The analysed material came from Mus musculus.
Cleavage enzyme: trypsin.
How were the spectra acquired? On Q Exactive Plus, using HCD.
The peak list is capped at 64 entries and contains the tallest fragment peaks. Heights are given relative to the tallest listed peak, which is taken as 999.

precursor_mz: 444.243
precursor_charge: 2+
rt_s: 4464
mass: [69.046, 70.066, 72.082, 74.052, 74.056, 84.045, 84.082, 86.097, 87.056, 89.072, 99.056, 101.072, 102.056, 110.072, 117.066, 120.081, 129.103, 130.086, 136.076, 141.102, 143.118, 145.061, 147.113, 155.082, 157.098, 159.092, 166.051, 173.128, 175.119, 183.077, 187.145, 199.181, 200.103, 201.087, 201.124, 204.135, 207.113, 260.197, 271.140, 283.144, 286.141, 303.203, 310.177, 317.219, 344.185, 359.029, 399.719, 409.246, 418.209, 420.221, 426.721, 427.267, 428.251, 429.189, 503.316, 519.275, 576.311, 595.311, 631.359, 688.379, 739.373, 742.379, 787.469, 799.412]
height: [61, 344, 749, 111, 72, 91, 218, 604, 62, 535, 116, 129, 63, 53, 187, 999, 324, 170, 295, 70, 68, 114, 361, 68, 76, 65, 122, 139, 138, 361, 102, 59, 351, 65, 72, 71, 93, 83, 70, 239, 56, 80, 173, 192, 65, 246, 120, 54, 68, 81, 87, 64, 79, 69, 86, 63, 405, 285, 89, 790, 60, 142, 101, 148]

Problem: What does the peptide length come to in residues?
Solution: It has 8 residues.

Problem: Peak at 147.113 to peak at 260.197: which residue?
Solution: Subtraction gives 113.084, which matches the residue mass of leucine or isoleucine (L/I) (113.084).

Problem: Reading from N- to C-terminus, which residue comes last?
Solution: K = lysine.

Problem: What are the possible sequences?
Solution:
1. AQGWQGLK: high

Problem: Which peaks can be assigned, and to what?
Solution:
imm. Q-NH3 84.045
imm. K-NH3 84.082
imm. L/I 86.097
imm. Q 101.072
y1-H2O 129.103
y1-NH3 130.086
y1 147.113
imm. W 159.092
b2-NH3 183.077
b2 200.103
y2 260.197
y3 317.219
y4-H2O 427.267
y4-NH3 428.251
int GWQG 429.189
y5 631.359
y6 688.379
y7-NH3 799.412